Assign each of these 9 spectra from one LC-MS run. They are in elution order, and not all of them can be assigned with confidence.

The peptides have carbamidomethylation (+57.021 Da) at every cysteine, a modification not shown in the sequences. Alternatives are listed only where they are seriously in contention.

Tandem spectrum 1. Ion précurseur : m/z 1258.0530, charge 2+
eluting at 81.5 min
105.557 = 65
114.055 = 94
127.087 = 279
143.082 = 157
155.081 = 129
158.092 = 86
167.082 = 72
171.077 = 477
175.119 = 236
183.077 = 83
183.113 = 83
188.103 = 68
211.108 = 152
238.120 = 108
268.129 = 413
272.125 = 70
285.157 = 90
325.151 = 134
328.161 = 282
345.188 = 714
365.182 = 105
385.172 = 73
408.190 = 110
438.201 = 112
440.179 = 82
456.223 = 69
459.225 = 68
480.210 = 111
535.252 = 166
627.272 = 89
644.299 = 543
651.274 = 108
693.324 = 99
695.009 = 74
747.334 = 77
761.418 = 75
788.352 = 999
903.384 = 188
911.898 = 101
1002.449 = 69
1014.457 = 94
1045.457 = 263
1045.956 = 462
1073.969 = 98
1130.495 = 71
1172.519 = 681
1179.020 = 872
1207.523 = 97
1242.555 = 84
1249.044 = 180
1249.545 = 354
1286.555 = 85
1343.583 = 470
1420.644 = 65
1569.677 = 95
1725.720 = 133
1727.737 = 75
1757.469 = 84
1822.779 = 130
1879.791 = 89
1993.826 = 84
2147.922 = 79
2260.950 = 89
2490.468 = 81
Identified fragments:
175.119 → y1 +R
345.188 → y3 +P(ox)G
644.299 → y6 +P(ox)GE
788.352 → y8 +GS
903.384 → y9 +D
1002.449 → y10 +V
1286.555 → y13 +NP(ox)G
1725.720 → y18
1822.779 → y19 +P
911.898 → y19^2
1879.791 → y20 +G
1045.457 → y22^2 +PP(ox)
1073.969 → y23^2 +G
1130.495 → y24^2 +P(ox)
1179.020 → y25^2 +P
1207.523 → y26^2 +G
693.324 → b8
1172.519 → b13
1343.583 → b15 +GN
1727.737 → b19
158.092 → y1-NH3
328.161 → y3-NH3
456.223 → y4-H2O
627.272 → y6-NH3
238.120 → b3-H2O
408.190 → b5-H2O
1249.044 → precursor-H2O^2
1249.545 → precursor-NH3^2
127.087 → int(GP-CO)
143.082 → int(P(ox)G-CO)
155.081 → int(GP)
171.077 → int(P(ox)G)
183.113 → int(PP(ox)-CO)
211.108 → int(PP(ox))
268.129 → int(GPP(ox))
272.125 → int(GVD)
325.151 → int(GPP(ox)G)
365.182 → int(PP(ox)GP)
385.172 → int(P(ox)GVD)
438.201 → int(P(ox)GPP(ox)G)
440.179 → int(P(ox)GPDG)
480.210 → int(PP(ox)GPD)
535.252 → int(PP(ox)GPP(ox)G)
1045.956 → y22^2 M+1
ID: TGPP(ox)GPP(ox)GPP(ox)GPDGNP(ox)GVDGSP(ox)GEP(ox)GR - 65%
Observed mass: 2514.091 Da

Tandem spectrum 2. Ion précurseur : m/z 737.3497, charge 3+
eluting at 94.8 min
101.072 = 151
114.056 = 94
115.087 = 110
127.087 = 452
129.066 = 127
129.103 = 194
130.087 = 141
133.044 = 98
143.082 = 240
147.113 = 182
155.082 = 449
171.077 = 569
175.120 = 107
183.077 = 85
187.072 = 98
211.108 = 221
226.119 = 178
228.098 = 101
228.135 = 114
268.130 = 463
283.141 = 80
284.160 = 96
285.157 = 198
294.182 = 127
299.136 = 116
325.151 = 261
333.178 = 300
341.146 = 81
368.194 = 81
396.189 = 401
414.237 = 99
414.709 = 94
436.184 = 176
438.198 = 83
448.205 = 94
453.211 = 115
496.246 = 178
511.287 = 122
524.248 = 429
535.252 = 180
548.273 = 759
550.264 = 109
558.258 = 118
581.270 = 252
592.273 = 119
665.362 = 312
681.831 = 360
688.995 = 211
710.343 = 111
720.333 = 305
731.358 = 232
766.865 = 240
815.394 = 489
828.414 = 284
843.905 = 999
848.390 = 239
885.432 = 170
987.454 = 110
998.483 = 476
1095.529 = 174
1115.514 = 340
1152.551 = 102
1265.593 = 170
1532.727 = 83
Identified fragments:
147.113 → y1 +K
333.178 → y3 +GE
448.205 → y4 +D
731.358 → y7 +P(ox)GL
828.414 → y8 +P
414.709 → y8^2
885.432 → y9 +G
998.483 → y10 +P(ox)
1095.529 → y11 +P
548.273 → y11^2
1152.551 → y12 +G
1265.593 → y13 +P(ox)
681.831 → y14^2 +P
710.343 → y15^2 +G
1532.727 → y16 +P(ox)
766.865 → y16^2
815.394 → y17^2 +P
843.905 → y18^2 +G
129.066 → b2 +GA
299.136 → b4 +P(ox)G
396.189 → b5 +P
524.248 → b6 +Q
581.270 → b7 +G
848.390 → b10 +PP(ox)G
1115.514 → b13 +PP(ox)G
129.103 → y1-H2O
130.087 → y1-NH3
101.072 → a2
368.194 → a5
127.087 → int(GP-CO)
143.082 → int(P(ox)G-CO)
155.082 → int(GP)
171.077 → int(P(ox)G)
187.072 → int(GE)
211.108 → int(PP(ox))
226.119 → int(PQ)
268.130 → int(P(ox)GP)
283.141 → int(GPQ)
284.160 → int(P(ox)GL)
325.151 → int(GPP(ox)G)
438.198 → int(P(ox)GPP(ox)G)
453.211 → int(P(ox)GPQG)
535.252 → int(PP(ox)GPP(ox)G)
550.264 → int(P(ox)GPQGP)
ID: GAP(ox)GPQGPP(ox)GPP(ox)GPP(ox)GPP(ox)GLDGEK - 60%; alternatively GAPGP(ox)QGPP(ox)GPP(ox)GPP(ox)GPP(ox)GLDGEK - 15%
Observed mass: 2209.027 Da

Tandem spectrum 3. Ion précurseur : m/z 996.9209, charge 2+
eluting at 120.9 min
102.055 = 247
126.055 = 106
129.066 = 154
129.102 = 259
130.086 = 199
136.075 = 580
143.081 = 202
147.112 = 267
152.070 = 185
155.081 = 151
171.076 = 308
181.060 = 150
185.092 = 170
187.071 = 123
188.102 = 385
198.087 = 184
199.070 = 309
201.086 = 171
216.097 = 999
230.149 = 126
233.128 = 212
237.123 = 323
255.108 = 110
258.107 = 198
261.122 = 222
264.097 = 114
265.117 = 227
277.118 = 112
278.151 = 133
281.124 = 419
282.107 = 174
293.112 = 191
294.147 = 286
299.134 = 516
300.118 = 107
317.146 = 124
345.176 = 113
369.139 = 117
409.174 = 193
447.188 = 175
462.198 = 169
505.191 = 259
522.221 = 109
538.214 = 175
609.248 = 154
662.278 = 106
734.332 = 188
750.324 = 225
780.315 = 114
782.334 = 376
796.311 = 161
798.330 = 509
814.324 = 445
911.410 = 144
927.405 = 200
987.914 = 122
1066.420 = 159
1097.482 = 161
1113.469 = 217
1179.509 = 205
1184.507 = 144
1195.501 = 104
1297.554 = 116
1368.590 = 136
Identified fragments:
147.112 → y1 +K
294.147 → y2 +M(ox)
409.174 → y3 +D
538.214 → y4 +E
814.324 → y6 +P(ox)Y
927.405 → y7 +L
1113.469 → y9 +GE
1184.507 → y10 +A
216.097 → b2 +NT
317.146 → b3 +T
609.248 → b5 +YE
1066.420 → b10
1179.509 → b11 +L
129.102 → y1-H2O
130.086 → y1-NH3
230.149 → y2-CH4SO
277.118 → y2-NH3
345.176 → y3-CH4SO
750.324 → y6-CH4SO
796.311 → y6-H2O
198.087 → b2-H2O
199.070 → b2-NH3
299.134 → b3-H2O
300.118 → b3-NH3
462.198 → b4-H2O
662.278 → b6-H2O
188.102 → a2
987.914 → precursor-H2O^2
129.066 → int(AG)
187.071 → int(GE)
201.086 → int(EA)
237.123 → int(TY-CO)
258.107 → int(EAG)
265.117 → int(TY)
293.112 → int(YE)
102.055 → E immonium
136.075 → Y immonium
ID: NTTYEAEAGELP(ox)YEDM(ox)K - 55%
Observed mass: 1991.827 Da

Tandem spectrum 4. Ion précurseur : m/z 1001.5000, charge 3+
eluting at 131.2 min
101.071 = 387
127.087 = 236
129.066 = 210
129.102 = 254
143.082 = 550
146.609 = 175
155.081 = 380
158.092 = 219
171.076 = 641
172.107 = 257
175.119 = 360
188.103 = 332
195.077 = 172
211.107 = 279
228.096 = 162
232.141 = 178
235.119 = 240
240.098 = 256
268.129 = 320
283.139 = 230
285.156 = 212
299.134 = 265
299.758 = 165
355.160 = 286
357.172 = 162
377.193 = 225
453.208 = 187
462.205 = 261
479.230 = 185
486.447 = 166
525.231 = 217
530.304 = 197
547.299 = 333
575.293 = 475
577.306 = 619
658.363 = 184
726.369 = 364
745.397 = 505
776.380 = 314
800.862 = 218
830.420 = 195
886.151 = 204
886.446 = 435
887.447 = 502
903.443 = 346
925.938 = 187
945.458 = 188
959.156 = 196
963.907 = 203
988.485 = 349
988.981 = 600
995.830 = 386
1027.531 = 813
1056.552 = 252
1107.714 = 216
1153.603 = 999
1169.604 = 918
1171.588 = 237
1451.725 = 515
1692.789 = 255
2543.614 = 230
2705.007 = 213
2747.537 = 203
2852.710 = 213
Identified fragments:
175.119 → y1 +R
232.141 → y2 +G
530.304 → y5 +GLQ
658.363 → y6 +Q
886.446 → y9 +GGN
1056.552 → y11 +GL
1153.603 → y12 +P
577.306 → y12^2
1451.725 → y15 +P(ox)GQ
726.369 → y15^2
903.443 → y19^2
988.485 → y21^2 +P(ox)G
575.293 → b6
745.397 → b8 +GL
1027.531 → b11 +PGQ
776.380 → b17^2
158.092 → y1-NH3
547.299 → a6
995.830 → precursor-NH3^3
268.129 → int(P(ox)GP)
283.139 → int(PGQ)
285.156 → int(GLGG)
299.134 → int(GQP(ox))
355.160 → int(PP(ox)GS)
453.208 → int(PGQP(ox)G)
462.205 → int(P(ox)GPHG)
525.231 → int(P(ox)GPP(ox)GS)
101.071 → Q immonium
988.981 → y21^2 M+1
ID: GLP(ox)GPHGLPGQP(ox)GPP(ox)GSP(ox)GQPGLGGNQGLQGR - 35%
Observed mass: 3001.478 Da

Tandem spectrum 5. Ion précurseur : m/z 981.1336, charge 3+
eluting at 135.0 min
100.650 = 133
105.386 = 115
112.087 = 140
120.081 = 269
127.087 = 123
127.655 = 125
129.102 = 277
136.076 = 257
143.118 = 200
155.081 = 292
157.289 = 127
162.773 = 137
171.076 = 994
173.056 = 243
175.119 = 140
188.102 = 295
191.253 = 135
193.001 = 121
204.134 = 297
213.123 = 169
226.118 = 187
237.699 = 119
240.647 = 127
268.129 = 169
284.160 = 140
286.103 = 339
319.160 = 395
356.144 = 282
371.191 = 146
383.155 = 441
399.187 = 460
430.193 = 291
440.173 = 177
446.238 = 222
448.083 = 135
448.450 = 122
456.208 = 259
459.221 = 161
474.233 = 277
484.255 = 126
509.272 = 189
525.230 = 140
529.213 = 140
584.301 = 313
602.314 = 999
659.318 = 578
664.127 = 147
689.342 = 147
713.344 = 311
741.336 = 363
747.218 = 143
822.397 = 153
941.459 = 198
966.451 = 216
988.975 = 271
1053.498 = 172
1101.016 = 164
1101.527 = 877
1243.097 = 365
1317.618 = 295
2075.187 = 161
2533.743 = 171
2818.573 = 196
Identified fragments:
204.134 → y2 +GK
319.160 → y3 +D
602.314 → y6 +P(ox)GI
822.397 → y8 +GY
1317.618 → y13
659.318 → y13^2
1101.016 → y23^2
173.056 → b2 +GD
741.336 → b8
966.451 → b11 +PGA
129.102 → y1-H2O
584.301 → y6-H2O
440.173 → b5-H2O
713.344 → a8
226.118 → int(PGA)
268.129 → int(GPP(ox))
284.160 → int(GLP(ox))
286.103 → int(P(ox)GD)
383.155 → int(PP(ox)GD)
399.187 → int(DGLP(ox))
456.208 → int(P(ox)GDIG)
474.233 → int(P(ox)GFGV)
509.272 → int(P(ox)GLPGA)
120.081 → F immonium
136.076 → Y immonium
ID: GDDGLP(ox)GLPGAP(ox)GFGVQGPP(ox)GDIGYP(ox)GIDGK - 35%
Observed mass: 2940.379 Da

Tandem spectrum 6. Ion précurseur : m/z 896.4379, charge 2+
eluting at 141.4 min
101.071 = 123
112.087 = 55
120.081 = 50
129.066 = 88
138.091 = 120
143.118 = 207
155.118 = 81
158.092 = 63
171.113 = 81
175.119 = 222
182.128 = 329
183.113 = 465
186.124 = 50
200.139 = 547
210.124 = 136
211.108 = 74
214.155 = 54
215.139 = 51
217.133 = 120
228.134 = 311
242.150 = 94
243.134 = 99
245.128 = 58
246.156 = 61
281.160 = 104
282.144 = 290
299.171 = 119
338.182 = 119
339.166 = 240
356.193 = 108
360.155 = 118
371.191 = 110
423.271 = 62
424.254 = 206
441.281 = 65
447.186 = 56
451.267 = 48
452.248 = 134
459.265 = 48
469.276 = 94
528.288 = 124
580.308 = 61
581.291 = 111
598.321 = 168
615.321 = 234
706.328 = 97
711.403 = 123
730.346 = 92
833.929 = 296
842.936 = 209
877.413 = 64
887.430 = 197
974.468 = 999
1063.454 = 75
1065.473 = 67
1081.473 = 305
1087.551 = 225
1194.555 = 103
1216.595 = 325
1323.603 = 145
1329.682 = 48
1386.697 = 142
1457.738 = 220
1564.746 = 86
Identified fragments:
175.119 → y1 +R
246.156 → y2 +A
459.265 → y4 +NV
706.328 → y6 +SC
1081.473 → y9 +P(ox)FD
1194.555 → y10 +L
1323.603 → y11 +E
1564.746 → y14 +AGI
228.134 → b2 +QV
299.171 → b3 +A
356.193 → b4 +G
469.276 → b5 +I
598.321 → b6 +E
711.403 → b7 +L
158.092 → y1-NH3
1063.454 → y9-H2O
210.124 → b2-H2O
211.108 → b2-NH3
281.160 → b3-H2O
282.144 → b3-NH3
338.182 → b4-H2O
339.166 → b4-NH3
451.267 → b5-H2O
452.248 → b5-NH3
580.308 → b6-H2O
581.291 → b6-NH3
101.071 → a1
200.139 → a2
441.281 → a5
887.430 → precursor-H2O^2
129.066 → int(AG)
143.118 → int(VA-CO)
171.113 → int(VA)
215.139 → int(IE-CO)
242.150 → int(AGI)
243.134 → int(IE)
371.191 → int(AGIE)
112.087 → R-NH3 immonium
120.081 → F immonium
ID: QVAGIELP(ox)FDSCNVAR - 70%
Observed mass: 1790.861 Da

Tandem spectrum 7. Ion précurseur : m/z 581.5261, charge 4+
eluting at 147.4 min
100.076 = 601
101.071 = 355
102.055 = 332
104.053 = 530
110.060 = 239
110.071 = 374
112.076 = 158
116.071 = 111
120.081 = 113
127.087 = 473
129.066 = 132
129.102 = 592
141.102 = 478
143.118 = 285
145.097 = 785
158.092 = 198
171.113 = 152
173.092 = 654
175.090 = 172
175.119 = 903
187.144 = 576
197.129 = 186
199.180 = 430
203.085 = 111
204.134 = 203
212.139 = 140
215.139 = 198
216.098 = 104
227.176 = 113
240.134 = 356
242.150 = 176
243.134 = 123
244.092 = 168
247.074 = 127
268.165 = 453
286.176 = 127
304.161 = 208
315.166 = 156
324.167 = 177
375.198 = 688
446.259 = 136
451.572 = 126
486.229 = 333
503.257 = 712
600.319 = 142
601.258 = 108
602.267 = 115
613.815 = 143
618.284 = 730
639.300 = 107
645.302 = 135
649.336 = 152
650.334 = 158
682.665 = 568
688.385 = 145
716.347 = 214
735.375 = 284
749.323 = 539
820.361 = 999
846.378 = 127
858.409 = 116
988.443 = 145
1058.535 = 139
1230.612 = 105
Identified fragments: none
ID: no peptide assigned
Observed mass: 2322.075 Da

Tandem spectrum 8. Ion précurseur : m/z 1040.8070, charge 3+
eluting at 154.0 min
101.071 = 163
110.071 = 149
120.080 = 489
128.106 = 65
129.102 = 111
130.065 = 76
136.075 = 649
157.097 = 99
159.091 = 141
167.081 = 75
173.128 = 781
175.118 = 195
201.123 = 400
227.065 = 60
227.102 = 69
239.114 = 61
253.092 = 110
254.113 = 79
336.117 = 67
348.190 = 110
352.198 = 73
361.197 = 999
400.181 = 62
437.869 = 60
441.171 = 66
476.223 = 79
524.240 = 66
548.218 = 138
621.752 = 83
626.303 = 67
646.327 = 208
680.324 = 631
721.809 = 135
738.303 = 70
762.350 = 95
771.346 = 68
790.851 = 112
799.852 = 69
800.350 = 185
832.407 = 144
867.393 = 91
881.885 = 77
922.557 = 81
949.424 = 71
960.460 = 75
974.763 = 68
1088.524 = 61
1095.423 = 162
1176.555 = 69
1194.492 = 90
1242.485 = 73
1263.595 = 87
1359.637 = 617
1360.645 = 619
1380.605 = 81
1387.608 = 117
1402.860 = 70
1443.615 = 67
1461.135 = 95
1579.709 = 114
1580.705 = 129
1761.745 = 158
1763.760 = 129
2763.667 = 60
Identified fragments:
175.118 → y1 +R
361.197 → y2 +W
476.223 → y3 +D
646.327 → y5 +GL
832.407 → y6 +W
960.460 → y7 +Q
1088.524 → y8 +Q
1359.637 → y11 +PSS
680.324 → y11^2
1579.709 → y13 +GY
201.123 → b2 +TV
348.190 → b3 +F
721.809 → b13^2
771.346 → b14^2 +V
799.852 → b15^2 +G
1761.745 → b16 +Y
1380.605 → b25^2
1580.705 → b15-H2O
790.851 → b15-H2O^2
173.128 → a2
129.102 → int(VG-CO)
157.097 → int(VG)
239.114 → int(TH)
253.092 → int(HD)
400.181 → int(QDVG)
441.171 → int(STHD)
101.071 → Q immonium
110.071 → H immonium
120.080 → F immonium
136.075 → Y immonium
159.091 → W immonium
1360.645 → y11 M+1
ID: TVFPQSTHDAN(deam)QDVGYPSSQQWGLDWR - 75%; alternatively TVFPQ(deam)STHDANQDVGYPSSQQWGLDWR - 10%; alternatively TVFPQSTHDANQ(deam)DVGYPSSQQWGLDWR - 10%
Observed mass: 3119.399 Da

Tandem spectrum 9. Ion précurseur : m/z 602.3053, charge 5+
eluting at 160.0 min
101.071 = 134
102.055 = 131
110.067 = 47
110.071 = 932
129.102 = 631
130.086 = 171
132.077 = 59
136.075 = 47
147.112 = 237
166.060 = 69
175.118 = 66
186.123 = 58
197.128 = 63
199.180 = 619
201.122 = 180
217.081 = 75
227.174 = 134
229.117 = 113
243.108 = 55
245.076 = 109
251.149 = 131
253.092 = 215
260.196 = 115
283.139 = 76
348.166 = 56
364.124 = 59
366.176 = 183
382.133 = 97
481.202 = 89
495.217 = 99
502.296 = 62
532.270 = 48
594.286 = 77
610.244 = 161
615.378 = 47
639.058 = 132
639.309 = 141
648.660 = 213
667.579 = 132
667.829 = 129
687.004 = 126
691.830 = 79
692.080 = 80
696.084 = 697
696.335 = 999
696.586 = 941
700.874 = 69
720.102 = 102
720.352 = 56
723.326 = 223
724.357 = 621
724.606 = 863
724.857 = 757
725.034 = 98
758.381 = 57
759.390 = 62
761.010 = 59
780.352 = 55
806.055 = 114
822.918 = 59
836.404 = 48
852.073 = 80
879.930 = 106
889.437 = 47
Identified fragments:
147.112 → y1 +K
260.196 → y2 +L
502.296 → y4 +NQ
615.378 → y5 +I
700.874 → y12^2
758.381 → y13^2 +D
879.930 → y15^2 +DQ
648.660 → y17^3 +GK
687.004 → y18^3 +N(deam)
806.055 → y21^3 +DEI
889.437 → y23^3 +LH
227.174 → b2 +II
836.404 → b7
129.102 → y1-H2O
130.086 → y1-NH3
199.180 → a2
364.124 → int(HDE-H2O)
366.176 → int(DLH)
382.133 → int(HDE)
481.202 → int(DLHD)
495.217 → int(LHDE)
101.071 → Q immonium
102.055 → E immonium
110.071 → H immonium
ID: IIDLHDEIN(deam)GKDQDNDRLSAEINQLK - 98%
Intensity explained: 36%; Cleavages seen: 13 of 25; Observed mass: 3006.490 Da

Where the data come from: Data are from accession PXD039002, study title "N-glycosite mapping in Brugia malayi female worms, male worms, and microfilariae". Biological source: Brugia malayi. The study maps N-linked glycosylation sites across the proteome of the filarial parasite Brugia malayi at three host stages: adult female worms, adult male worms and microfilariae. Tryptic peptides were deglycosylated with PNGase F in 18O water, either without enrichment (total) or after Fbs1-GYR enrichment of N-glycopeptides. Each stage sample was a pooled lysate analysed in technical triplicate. Sample conditions: material: whole worms; time: adult male; treatment: PNGase F deglycosylation in 18O water; extract: total tryptic peptides (no enrichment). Proteolysis was carried out with trypsin. Instrument used: Q Exactive.